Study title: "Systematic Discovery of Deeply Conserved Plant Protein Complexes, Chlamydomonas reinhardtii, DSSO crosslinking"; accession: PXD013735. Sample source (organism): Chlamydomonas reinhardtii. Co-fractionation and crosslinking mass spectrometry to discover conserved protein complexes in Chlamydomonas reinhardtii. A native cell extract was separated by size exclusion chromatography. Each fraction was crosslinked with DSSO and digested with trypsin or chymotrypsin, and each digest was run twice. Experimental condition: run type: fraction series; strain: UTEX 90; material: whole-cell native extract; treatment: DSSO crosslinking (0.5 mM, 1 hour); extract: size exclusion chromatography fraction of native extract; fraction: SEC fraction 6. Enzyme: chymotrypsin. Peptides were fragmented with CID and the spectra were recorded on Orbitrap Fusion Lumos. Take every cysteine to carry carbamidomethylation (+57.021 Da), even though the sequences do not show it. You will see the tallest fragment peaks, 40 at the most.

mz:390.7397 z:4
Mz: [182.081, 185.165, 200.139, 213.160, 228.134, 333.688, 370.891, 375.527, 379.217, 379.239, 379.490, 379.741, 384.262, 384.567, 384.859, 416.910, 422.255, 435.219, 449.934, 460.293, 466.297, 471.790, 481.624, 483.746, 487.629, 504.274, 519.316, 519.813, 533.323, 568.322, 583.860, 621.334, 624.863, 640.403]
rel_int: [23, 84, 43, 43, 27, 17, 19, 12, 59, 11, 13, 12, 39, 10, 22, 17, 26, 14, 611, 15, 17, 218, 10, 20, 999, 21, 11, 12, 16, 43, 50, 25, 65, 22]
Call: VIVLKEKPEKTLY [0.99]
Molecular formula: C74H126N16O20
Explained intensity: 75%
Backbone bonds with an ion: 6 of 12
Protein: Small ribosomal subunit protein bS18c (rps18, O20032)
Protein positions: 62-74
Explained peaks: 182.081 is y1, 504.274 is y8(2+), 568.322 is y9(2+), 379.217 is y9(3+), 624.863 is y10(2+), 416.910 is y10(3+), 449.934 is y11(3+), 487.629 is y12(3+), 213.160 is b2, 460.293 is b12(3+), 185.165 is a2